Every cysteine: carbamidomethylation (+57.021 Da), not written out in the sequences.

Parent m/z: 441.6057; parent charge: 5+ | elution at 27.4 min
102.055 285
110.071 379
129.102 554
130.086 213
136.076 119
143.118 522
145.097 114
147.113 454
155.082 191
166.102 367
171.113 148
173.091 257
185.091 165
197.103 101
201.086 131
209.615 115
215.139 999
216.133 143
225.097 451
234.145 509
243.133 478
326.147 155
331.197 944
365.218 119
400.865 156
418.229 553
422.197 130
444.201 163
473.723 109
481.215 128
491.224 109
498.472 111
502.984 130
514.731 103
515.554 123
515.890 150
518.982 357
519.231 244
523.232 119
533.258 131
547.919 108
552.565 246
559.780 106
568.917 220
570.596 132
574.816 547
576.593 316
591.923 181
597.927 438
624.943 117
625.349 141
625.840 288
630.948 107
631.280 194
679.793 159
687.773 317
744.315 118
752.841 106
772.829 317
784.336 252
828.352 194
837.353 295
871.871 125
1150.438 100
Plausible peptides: {"LEAVSHTSDM[Oxidation]HRGYADSPSK": "very strong"}
Mods: oxidation on M10
Precursor error: -1.9 ppm
Explained intensity: 61%
Backbone bonds with an ion: 11 of 19
Residues the ladder does not order: L1-E2, T7-D9, M10-A15
Annotation: 147.113 y1, 234.145 y2, 331.197 y3, 166.102 y3 2+, 418.229 y4, 209.615 y4 2+, 533.258 y5, 422.197 y11 3+, 784.336 y14 2+, 523.232 y14 3+, 568.917 y15 3+, 597.927 y16 3+, 630.948 y17 3+, 243.133 b2, 129.102 y1-H2O, 130.086 y1-NH3, 216.133 y2-H2O, 215.139 a2, 143.118 int AV-CO, 171.113 int AV, 173.091 int EA-CO, 185.091 int SP, 197.103 int SH-CO, 201.086 int EA, 225.097 int SH, 326.147 int SHT, 102.055 imm E, 110.071 imm H, 136.076 imm Y, 631.280 y17 3+ iso1

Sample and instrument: Organism(s): Homo sapiens. The proteins had been digested by trypsin. Fragmented using HCD.